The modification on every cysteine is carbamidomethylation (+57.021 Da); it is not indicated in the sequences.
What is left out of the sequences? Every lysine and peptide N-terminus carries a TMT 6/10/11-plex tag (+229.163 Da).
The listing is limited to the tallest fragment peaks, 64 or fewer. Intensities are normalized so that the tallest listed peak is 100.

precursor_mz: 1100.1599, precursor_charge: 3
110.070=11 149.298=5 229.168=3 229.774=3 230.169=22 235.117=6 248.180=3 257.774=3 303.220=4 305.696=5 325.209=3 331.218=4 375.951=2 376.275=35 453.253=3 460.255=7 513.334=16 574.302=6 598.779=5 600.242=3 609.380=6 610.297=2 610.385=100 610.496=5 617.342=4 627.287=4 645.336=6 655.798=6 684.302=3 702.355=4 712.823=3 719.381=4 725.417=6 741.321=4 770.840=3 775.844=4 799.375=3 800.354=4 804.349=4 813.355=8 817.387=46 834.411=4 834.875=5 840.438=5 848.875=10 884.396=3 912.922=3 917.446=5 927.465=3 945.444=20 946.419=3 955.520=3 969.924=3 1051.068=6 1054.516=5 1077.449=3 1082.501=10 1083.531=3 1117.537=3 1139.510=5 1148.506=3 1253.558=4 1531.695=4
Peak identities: 376.275 is y1 +K, 513.334 is y2 +H, 610.385 is y3 +P, 305.696 is y3(2+), 725.417 is y4 +D, 840.438 is y5 +D, 1117.537 is y7 +NY, 1531.695 is y13, 331.218 is b1 +T, 460.255 is b2 +E, 574.302 is b3 +N, 645.336 is b4 +A, 702.355 is b5 +G, 817.387 is b6 +D, 945.444 is b7 +Q, 1082.501 is b8 +H, 1139.510 is b9 +G, 598.779 is b10(2+) +G, 1253.558 is b11 +G, 627.287 is b11(2+), 655.798 is b12(2+) +G, 684.302 is b13(2+) +G, 712.823 is b14(2+) +G, 741.321 is b15(2+) +G, 813.355 is b17(2+) +SG, 848.875 is b18(2+) +A, 884.396 is b19(2+) +A, 969.924 is b22(2+) +GGG, 1148.506 is b26(2+), 799.375 is b6-H2O, 800.354 is b6-NH3, 775.844 is b16-H2O(2+), 804.349 is b17-H2O(2+), 303.220 is a1, 617.342 is a4, 917.446 is a7, 235.117 is int(PH), 110.070 is imm H, 230.169 is intact tag
Candidate: TENAGDQHGGGGGGGSGAAGGGGGENYDDPHK (secure)
Modified residues: only the fixed ones | Monoisotopic mass: 3297.4673 Da | Precursor mass error: -2.9 ppm | Explained intensity: 83% | Bond coverage: 26 of 31 | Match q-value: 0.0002 | From protein: Heterogeneous nuclear ribonucleoprotein L (Hnrnpl, Q8R081) | Location: 63-94 | Taxon: Mus musculus | Order not fixed by the main ion series: S16-G17, G23-E25

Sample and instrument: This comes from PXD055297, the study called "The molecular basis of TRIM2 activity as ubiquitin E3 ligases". The study's record names Homo sapiens and Mus musculus. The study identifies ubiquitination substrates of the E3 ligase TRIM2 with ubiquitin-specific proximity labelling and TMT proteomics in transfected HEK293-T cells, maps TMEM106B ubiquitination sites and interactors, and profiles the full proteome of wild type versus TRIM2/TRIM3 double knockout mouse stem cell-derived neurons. Experimental condition: method: TMT isobaric labelling, high pH reversed-phase fractionation, nanoLC-MS/MS DDA; fraction: fraction 3. Peptides were produced with trypsin as the protease. Peptides were fragmented with HCD.